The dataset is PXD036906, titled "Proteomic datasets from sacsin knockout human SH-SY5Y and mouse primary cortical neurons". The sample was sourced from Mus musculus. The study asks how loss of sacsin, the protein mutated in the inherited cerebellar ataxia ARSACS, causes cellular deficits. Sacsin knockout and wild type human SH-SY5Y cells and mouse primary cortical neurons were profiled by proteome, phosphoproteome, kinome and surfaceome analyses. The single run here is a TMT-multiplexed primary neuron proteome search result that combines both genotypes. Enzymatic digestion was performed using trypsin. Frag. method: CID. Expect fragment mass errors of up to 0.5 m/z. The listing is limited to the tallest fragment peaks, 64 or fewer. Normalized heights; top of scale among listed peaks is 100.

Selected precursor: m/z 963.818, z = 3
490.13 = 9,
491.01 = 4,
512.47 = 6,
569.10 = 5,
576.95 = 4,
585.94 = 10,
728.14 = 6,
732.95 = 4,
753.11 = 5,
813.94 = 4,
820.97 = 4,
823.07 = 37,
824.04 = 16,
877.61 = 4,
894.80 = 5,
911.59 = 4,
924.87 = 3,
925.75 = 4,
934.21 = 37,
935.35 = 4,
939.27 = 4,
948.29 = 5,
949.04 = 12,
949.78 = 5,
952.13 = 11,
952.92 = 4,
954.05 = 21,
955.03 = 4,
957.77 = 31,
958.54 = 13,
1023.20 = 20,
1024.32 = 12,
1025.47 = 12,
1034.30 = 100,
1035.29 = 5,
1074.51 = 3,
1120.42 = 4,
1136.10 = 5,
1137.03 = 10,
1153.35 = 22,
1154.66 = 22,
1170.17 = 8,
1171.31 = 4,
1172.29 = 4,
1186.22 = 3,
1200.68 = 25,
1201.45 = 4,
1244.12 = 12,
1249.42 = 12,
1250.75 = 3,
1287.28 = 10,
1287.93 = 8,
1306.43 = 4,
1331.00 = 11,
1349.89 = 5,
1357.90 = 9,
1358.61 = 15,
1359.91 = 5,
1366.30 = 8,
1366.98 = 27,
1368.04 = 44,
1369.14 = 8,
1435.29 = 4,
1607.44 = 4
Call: [TMT6plex]-SSSC[Carbamidomethyl]GDAELLGQATLPVGSPSRPMSR
Conf.: almost certain
Also possible: none in contention
Modified residues: a TMT 6/10/11-plex tag on the N-terminus and carbamidomethylation on C4 | Monoisotopic mass: 2888.4323 Da | Species: Mus musculus
Fragment assignments: y4 = 490.13, y11 = 1170.17, y11^2 = 585.94, y16^2 = 820.97, y17^2 = 877.61, y18^2 = 934.21, y20^2 = 1034.30, y25^2 = 1287.28, b6 = 823.07, b8 = 1023.20, b10 = 1249.42, b11 = 1306.43, b13^2 = 753.11, b22^2 = 1200.68, b25^2 = 1358.61, y11-17 = 1153.35, y18-18^2 = 924.87, y20-17^2 or y20-18^2 = 1025.47, p-18^3 = 957.77, b6 isotope = 824.04, b8 isotope = 1024.32, y11 isotope = 1171.31